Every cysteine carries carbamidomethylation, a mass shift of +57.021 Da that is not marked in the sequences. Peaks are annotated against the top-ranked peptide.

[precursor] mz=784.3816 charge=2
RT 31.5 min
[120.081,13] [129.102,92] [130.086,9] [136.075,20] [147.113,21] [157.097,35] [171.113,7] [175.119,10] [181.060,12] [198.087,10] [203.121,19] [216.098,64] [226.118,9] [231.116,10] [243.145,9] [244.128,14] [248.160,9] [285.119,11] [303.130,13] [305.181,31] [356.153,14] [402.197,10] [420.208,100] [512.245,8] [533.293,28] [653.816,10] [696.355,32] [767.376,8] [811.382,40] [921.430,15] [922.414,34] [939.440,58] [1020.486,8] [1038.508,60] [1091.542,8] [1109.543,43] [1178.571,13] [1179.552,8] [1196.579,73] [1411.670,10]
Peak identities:
* 420.208 = y4
* 129.102 = a2
* 1196.579 = y11
* 216.098 = int(SQ)
* 1038.508 = y9
* 939.440 = y8
* 1109.543 = y10
* 811.382 = y7
* 157.097 = b2
* 922.414 = y8-NH3
* 696.355 = y6
* 305.181 = y3
* 533.293 = y5
* 147.113 = y1
* 136.075 = Y immonium
* 921.430 = y8-H2O
* 244.128 = b3
* 303.130 = int(SQS)
* 1178.571 = y11-H2O
* 285.119 = int(SQS-H2O)
* 198.087 = int(SQ-H2O)
* 402.197 = y4-H2O
* 1411.670 = y13
* 653.816 = y12-H2O²⁺
* 130.086 = y1-NH3
* 226.118 = b3-H2O
* 248.160 = y2
* 512.245 = b6-H2O
* 1179.552 = y11-NH3
* 1091.542 = y10-H2O
* 171.113 = int(AV)
Rank 1: GVSQSAVQDYLN(+0.98)GTK - 99%
Modified residues: deamidation on N12 | Chemical formula: C66H106N18O26 | Calculated mass: 1566.7526 Da | Error: -2.5 ppm | Neutral mass: 1566.749 Da | Order taken from the database: G1-V2

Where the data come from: The protease used was trypsin. Spectra from Q Exactive HF, fragmentation method HCD.